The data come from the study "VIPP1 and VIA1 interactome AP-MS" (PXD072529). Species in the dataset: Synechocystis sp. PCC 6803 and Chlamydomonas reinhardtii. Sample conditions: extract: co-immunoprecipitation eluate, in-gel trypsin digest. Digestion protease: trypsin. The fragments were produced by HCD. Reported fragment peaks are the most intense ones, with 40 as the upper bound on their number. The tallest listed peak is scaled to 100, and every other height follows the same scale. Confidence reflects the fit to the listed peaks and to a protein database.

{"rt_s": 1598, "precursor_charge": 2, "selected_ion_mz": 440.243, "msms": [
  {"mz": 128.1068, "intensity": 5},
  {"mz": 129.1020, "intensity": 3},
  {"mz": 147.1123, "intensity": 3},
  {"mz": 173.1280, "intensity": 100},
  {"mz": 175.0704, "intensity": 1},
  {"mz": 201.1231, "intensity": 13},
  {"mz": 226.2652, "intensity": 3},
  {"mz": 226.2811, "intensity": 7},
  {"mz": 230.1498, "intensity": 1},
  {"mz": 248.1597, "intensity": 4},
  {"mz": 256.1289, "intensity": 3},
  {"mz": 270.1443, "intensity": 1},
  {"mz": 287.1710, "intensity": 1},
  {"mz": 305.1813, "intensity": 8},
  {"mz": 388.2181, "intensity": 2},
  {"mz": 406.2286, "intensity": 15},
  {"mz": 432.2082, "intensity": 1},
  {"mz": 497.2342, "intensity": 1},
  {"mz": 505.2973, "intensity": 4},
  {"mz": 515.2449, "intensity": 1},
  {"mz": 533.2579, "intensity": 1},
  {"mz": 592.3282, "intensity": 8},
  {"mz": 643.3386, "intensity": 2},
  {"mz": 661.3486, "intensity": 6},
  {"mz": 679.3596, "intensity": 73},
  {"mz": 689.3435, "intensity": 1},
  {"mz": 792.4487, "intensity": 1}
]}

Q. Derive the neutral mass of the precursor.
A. Take the m/z, subtract 1.00728, multiply what remains by 2, and you get 878.471 Da.

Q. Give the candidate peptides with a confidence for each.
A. SISSVTGTK, probability 99%

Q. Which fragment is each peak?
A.
129.10: y1-H2O+
147.11: y1+
173.13: a2+
175.07: int SS
201.12: b2+
230.15: y2-H2O+
248.16: y2+
270.14: b3-H2O+
287.17: y3-H2O+
305.18: y3+
388.22: y4-H2O+
406.23: y4+
505.30: y5+
592.33: y6+
661.35: y7-H2O+
679.36: y7+
792.45: y8+

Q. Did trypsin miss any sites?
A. None were missed.

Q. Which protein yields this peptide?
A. Prohibitin (CHLRE_12g519350v5, A8J633, Chlamydomonas reinhardtii), residues 83 to 91.

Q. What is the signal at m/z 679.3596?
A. m/z 679.3596 is labelled y7+, which refers to the last 7 residues (SSVTGTK), charge 1+.